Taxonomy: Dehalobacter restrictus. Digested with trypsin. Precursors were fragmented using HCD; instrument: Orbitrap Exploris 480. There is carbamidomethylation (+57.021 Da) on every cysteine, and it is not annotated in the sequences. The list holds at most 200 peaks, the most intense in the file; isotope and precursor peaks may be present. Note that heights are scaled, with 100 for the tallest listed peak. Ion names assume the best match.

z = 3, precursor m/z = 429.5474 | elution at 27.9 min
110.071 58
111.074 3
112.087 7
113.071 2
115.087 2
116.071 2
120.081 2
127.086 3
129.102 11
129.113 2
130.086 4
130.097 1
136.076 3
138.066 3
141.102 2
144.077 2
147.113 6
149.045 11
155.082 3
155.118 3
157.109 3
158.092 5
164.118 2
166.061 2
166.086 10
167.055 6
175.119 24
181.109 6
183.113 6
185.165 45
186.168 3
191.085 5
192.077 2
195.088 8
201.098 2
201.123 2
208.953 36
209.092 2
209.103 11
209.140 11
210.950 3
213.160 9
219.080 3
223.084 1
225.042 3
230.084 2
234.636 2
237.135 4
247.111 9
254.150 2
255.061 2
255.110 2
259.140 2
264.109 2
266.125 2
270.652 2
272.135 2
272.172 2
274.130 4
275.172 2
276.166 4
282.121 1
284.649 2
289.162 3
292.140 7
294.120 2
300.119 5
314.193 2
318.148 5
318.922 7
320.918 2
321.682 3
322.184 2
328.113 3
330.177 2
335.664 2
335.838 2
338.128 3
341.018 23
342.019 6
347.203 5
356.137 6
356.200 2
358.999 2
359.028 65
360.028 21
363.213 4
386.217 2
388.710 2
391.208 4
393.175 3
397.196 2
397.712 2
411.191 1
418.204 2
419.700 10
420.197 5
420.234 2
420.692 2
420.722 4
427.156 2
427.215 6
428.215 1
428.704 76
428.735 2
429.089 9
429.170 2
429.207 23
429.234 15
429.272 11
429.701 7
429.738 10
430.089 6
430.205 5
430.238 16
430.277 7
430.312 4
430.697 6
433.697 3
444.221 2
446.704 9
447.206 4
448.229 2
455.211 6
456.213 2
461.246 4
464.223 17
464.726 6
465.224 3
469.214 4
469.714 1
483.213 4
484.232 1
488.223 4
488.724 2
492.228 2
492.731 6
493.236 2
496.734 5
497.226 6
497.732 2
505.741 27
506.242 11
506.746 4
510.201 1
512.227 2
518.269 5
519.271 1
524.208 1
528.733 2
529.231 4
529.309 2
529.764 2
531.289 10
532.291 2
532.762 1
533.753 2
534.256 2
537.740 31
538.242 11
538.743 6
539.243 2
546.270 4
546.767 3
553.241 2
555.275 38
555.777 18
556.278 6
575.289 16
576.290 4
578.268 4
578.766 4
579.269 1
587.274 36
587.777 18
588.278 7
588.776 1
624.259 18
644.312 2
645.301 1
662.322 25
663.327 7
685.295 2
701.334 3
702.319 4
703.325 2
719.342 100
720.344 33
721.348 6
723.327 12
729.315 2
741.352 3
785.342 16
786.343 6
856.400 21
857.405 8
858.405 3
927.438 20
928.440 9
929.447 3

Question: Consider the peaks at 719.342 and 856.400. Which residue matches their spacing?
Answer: It works out to 137.058, which fits histidine (H) (residue mass 137.059).

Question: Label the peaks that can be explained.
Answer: 175.119 -> y1 +R; 276.166 -> y2 +T; 347.203 -> y3 +A; 461.246 -> y4 +N; 518.269 -> y5 +G; 575.289 -> y6 +G; 662.322 -> y7 +S; 719.342 -> y8 +G; 856.400 -> y9 +H; 927.438 -> y10 +A; 464.223 -> y10^2; 537.740 -> y11^2 +M[+15.9949]; 587.274 -> y12^2 +V; 213.160 -> b2 +IV; 284.649 -> b5^2 +M[+15.9949]AH; 157.109 -> y1-H2O; 158.092 -> y1-NH3; 259.140 -> y2-NH3; 330.177 -> y3-NH3; 444.221 -> y4-NH3; 644.312 -> y7-H2O; 645.301 -> y7-NH3; 701.334 -> y8-H2O; 702.319 -> y8-NH3; 419.700 -> y9-H2O^2; 505.741 -> y11-CH4SO^2; 528.733 -> y11-H2O^2; 529.231 -> y11-NH3^2; 555.275 -> y12-CH4SO^2; 578.268 -> y12-H2O^2; 185.165 -> a2; 181.109 -> internal AH-CO; 191.085 -> internal M[+15.9949]A-CO; 195.088 -> internal HG; 209.103 -> internal AH; 219.080 -> internal M[+15.9949]A; 247.111 -> internal VM[+15.9949]; 264.109 -> internal HGS-H2O; 266.125 -> internal AHG; 282.121 -> internal HGS; 318.148 -> internal VM[+15.9949]A; 356.137 -> internal M[+15.9949]AH; 110.071 -> imm(H); 112.087 -> imm(R-NH3); 129.113 -> imm(R); 111.074 -> imm(H) isotope; 186.168 -> a2 isotope; 420.197 -> y9-H2O^2 isotope; 464.726 -> y10^2 isotope; 465.224 -> y10^2 2nd isotope; 506.242 -> y11-CH4SO^2 isotope; 506.746 -> y11-CH4SO^2 2nd isotope; 519.271 -> y5 isotope; 538.242 -> y11^2 isotope; 538.743 -> y11^2 2nd isotope; 539.243 -> y11^2 3rd isotope; 555.777 -> y12-CH4SO^2 isotope; 556.278 -> y12-CH4SO^2 2nd isotope; 576.290 -> y6 isotope; 578.766 -> y12-H2O^2 isotope; 579.269 -> y12-H2O^2 2nd isotope; 587.777 -> y12^2 isotope; 588.278 -> y12^2 2nd isotope; 588.776 -> y12^2 3rd isotope; 663.327 -> y7 isotope; 703.325 -> y8-NH3 isotope; 720.344 -> y8 isotope; 721.348 -> y8 2nd isotope; 857.405 -> y9 isotope; 858.405 -> y9 2nd isotope; 928.440 -> y10 isotope; 929.447 -> y10 2nd isotope

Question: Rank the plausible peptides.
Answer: IVM[+15.9949]AHGSGGNATR
ID confidence: 0.99